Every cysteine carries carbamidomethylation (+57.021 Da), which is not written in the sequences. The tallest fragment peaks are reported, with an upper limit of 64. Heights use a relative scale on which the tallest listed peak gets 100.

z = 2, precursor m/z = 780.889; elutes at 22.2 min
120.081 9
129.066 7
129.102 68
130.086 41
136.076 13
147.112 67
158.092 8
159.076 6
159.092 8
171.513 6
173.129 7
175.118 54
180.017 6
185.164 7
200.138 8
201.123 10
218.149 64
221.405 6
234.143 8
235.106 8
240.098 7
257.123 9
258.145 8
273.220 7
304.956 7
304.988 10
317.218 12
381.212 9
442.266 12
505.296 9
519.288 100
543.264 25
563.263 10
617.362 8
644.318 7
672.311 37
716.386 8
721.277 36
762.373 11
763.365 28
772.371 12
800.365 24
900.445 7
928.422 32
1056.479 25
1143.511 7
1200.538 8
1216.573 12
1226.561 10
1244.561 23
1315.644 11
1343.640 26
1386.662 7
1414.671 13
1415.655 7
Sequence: REAWEQQQSTVAK
ID confidence: confident, 99%
Modifications: none
Explained intensity: 56%
Bonds covered: 9 of 12
From protein: Nucleolar protein 9 (Nop9, Q8BMC4)
Taxon: Mus musculus
Peak identities: 129.102 y1-H2O+, 130.086 y1-NH3+, 147.112 y1+, 159.092 immonium W, 200.138 y2-H2O+, 201.123 y2-NH3+, 218.149 y2+, 257.123 int(QQ), 317.218 y3+, 381.212 y7++, 505.296 y5+, 543.264 b4+, 672.311 b5+, 772.371 prec-NH3++, 800.365 b6+, 928.422 b7+, 1056.479 b8+, 1143.511 b9+, 1216.573 a10+, 1226.561 b10-H2O+, 1244.561 b10+, 1343.640 b11+, 1386.662 y12-H2O+, 1414.671 b12+

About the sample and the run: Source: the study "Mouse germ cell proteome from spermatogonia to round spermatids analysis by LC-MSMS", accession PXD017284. Sample organism: Mus musculus. Conditions of this sample: material: male germ cells; time: round spermatids; fraction: fraction 1. Digested with trypsin. Fragmentation by HCD; spectra measured on Q Exactive HF.